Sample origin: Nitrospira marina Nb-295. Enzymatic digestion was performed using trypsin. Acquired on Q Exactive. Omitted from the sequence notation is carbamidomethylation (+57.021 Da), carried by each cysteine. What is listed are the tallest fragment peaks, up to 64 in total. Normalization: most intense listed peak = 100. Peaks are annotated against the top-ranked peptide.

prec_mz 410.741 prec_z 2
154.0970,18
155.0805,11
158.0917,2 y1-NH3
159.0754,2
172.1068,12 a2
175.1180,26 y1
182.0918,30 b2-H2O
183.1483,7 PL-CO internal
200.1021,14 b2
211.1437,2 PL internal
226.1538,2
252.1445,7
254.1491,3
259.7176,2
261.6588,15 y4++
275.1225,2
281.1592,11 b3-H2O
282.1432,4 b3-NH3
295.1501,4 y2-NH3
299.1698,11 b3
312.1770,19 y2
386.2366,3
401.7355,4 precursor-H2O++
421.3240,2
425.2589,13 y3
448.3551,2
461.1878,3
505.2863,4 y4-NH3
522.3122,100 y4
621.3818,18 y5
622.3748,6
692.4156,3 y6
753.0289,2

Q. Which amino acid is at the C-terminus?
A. Residue: arginine (R).

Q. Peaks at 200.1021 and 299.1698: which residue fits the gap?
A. The separation is 99.0677, consistent with valine (V) at residue mass 99.0684.

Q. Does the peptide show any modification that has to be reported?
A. No, none to report.

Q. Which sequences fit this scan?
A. QAVPLHR, probability 0.99

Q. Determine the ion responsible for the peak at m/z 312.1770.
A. m/z 312.1770: y2, the last 2 residues (HR), charge 1+.

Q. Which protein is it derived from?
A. Putative Nitrite oxidoreductase, alpha subunit (NITMOv2_4033, A0A0K2GIJ5, Nitrospira moscoviensis), residues 441 to 447 (shared; other genes: 6).

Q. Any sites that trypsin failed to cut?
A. Zero.

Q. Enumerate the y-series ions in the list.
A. y1, y2, y3, y4, y5 and y6.